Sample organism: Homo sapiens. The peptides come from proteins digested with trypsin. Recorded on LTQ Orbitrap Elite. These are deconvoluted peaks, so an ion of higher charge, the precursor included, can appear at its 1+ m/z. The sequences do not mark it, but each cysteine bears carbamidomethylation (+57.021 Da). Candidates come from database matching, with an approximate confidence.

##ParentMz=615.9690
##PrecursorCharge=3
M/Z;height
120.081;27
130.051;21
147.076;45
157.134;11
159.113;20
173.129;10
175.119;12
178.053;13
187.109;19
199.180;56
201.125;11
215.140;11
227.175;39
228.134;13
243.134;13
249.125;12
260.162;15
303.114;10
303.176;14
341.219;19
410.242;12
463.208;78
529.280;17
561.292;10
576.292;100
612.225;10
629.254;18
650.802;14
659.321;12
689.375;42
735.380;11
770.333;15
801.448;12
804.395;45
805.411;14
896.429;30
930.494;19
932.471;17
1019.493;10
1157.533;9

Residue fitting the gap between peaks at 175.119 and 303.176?
Gap 128.057: glutamine (Q), residue mass 128.059.

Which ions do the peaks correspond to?
| m/z | ion |
|---|---|
| 175.119 | y1 |
| 199.180 | a2 |
| 227.175 | b2 |
| 303.114 | int(ACA) |
| 303.176 | y2 |
| 463.208 | y3 |
| 529.280 | b5 |
| 576.292 | y4 |
| 650.802 | y12-NH3(2+) |
| 689.375 | y5 |
| 804.395 | y6 |
| 896.429 | b9-H2O |
| 1019.493 | y9 |
| 1157.533 | b12 |

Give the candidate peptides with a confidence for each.
#1 ILACAPSNSGADLLCQR [almost certain]

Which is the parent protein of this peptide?
Helicase MOV-10 (MOV10, Q9HCE1), residues 550 to 566.

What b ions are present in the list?
b2, b5 and b12.

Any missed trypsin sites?
No.

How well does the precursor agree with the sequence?
theoretical_mz=615.9697; error=-1.2 ppm.